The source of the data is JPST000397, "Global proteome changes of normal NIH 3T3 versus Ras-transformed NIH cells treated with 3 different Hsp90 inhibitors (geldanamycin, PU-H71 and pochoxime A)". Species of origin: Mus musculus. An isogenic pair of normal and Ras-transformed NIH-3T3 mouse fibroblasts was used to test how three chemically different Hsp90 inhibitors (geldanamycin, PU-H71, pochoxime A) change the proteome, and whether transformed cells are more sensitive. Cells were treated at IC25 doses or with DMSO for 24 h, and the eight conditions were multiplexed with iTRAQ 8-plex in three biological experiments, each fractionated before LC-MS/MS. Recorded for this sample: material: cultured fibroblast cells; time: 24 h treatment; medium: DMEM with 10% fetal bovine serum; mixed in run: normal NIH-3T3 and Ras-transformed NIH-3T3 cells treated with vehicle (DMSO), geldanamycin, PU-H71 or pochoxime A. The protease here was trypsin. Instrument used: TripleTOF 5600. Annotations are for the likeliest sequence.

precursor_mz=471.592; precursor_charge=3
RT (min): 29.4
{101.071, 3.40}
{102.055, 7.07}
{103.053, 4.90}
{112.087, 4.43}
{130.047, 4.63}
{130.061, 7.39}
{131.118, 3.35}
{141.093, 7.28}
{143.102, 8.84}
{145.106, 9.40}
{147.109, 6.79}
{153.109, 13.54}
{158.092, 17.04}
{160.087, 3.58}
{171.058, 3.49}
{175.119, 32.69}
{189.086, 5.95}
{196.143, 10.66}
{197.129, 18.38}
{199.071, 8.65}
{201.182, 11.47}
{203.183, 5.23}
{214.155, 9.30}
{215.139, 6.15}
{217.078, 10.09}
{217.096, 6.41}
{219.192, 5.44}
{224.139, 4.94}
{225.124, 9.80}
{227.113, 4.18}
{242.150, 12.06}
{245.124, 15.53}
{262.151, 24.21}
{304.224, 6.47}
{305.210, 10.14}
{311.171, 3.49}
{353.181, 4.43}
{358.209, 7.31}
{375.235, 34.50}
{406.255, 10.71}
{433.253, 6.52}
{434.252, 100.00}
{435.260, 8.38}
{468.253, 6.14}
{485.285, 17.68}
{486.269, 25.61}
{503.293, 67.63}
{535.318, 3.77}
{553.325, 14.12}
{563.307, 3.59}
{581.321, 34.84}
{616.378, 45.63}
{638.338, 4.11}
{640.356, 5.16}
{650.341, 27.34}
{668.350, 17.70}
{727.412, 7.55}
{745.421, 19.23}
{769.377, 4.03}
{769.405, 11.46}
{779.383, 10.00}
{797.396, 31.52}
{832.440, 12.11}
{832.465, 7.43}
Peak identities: 175.119 y1 +R, 262.151 y2 +S, 375.235 y3 +L, 503.293 y4 +Q, 616.378 y5 +I, 745.421 y6 +E, 434.252 b1 +[iTRAQ8plex]-E, 581.321 b2 +F, 668.350 b3 +S, 797.396 b4 +E, 158.092 y1-NH3, 245.124 y2-NH3, 358.209 y3-NH3, 485.285 y4-H2O, 486.269 y4-NH3, 727.412 y6-H2O, 563.307 b2-H2O, 650.341 b3-H2O, 779.383 b4-H2O, 406.255 a1, 553.325 a2, 640.356 a3, 769.405 a4, 214.155 internal IQ-CO, 242.150 internal IQ, 101.071 Imm-Q, 102.055 Imm-E, 112.087 Imm-R-NH3, 305.210 cleaved tag
First choice: [iTRAQ8plex]-EFSEIQLSR [0.99]
Modified residues: an iTRAQ 8-plex tag on the N-terminus; Elemental formula: C55[13C]7H101N16[15N]O20; Calculated mass: 1411.7614 Da; Share of listed intensity explained: 72%; Source protein: Monofunctional C1-tetrahydrofolate synthase, mitochondrial (Mthfd1l, Q3V3R1); Taxon: Mus musculus